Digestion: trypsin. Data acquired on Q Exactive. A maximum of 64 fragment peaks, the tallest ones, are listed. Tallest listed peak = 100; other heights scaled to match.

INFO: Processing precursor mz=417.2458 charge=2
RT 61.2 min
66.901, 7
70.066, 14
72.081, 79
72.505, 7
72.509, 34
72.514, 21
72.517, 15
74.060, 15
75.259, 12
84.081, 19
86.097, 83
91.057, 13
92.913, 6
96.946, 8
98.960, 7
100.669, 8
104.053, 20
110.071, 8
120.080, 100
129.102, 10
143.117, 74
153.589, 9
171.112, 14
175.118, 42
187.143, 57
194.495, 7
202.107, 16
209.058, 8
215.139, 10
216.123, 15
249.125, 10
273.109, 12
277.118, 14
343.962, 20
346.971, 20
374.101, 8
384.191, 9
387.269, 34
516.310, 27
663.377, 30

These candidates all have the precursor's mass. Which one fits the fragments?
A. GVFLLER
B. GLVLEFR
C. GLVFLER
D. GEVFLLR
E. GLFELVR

It is E, GLFELVR.

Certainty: 95%
Fragment matches:
72.081 imm V
86.097 imm L/I
120.080 imm F
143.117 a(2)+
171.112 b(2)+
175.118 y(1)+
277.118 internal FE
387.269 y(3)+
516.310 y(4)+
663.377 y(5)+